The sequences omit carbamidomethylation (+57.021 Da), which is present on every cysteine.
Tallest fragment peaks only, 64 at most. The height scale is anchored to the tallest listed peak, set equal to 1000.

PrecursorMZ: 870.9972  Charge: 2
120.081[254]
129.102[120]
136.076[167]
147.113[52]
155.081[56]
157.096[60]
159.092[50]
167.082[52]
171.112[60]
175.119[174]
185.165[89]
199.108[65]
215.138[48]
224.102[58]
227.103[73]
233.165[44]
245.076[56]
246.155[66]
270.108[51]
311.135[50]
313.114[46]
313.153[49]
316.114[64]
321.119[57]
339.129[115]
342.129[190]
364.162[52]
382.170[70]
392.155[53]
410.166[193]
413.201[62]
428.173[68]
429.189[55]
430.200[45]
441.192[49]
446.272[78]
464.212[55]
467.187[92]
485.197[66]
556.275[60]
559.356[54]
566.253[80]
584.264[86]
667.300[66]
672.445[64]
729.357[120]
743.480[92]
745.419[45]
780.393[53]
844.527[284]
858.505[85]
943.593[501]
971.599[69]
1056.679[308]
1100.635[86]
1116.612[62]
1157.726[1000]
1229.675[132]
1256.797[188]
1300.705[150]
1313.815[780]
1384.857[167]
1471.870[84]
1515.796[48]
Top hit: DGPSAGITIVTALVSLAR (prob. 0.70); DGPSAGITVITALVSLAR (prob. 0.20)
Measured neutral mass: 1739.980 Da
Fragment matches, taking the likeliest candidate: {"175.119": "y1+", "246.155": "y2+", "270.108": "b3+", "313.153": "int GPSA", "339.129": "b4-H2O+", "410.166": "b5-H2O+", "428.173": "b5+", "446.272": "y4+", "467.187": "b6-H2O+", "485.197": "b6+", "1256.797": "y12+", "1313.815": "y13+", "1384.857": "y14+", "1471.870": "y15+"}

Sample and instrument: Proteins were digested with trypsin. Recorded on Q Exactive HF.